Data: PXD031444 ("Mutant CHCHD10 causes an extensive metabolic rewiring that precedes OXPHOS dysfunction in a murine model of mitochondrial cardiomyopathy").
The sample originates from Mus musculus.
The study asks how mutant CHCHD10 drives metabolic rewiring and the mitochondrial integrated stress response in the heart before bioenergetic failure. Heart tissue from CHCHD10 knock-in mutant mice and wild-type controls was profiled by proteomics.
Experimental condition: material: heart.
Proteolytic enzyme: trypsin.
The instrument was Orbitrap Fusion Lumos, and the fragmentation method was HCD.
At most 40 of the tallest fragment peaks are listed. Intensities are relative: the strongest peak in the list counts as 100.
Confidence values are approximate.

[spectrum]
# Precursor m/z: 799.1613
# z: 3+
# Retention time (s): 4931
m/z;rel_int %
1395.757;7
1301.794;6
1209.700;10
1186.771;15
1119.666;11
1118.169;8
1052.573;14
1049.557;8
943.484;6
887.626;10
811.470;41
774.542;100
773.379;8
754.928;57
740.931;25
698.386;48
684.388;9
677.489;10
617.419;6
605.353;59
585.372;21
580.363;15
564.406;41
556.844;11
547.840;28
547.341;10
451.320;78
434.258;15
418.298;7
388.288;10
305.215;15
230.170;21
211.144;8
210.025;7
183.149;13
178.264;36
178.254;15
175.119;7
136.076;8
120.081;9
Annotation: 183.15 = internal LP-CO, 211.14 = internal LP, 305.22 = tag ion, 434.26 = b1, 451.32 = y1, 547.34 = b2, 547.84 = b4^2+, 564.41 = y2, 605.35 = b5^2+, 677.49 = y3, 698.39 = b7^2+, 754.93 = b8^2+, 774.54 = y4, 811.47 = b9^2+, 887.63 = y5, 1186.77 = y8, 1209.70 = b5, 1301.79 = y9, 1395.76 = b7
What it could be:
  [+304.2071]-ELK[+304.2071]DN[+0.9840]GELLPILK[+304.2071] (prob. 99%)
Theoretical neutral mass: 2394.4555 Da
Mass error: +2.7 ppm
Explained intensity: 69%
Protein match: Glutaredoxin-3 (Glrx3, Q9CQM9)
Organism: Mus musculus
Observed mass: 2394.462 Da
Order taken from the database: K3-D4, G6-E7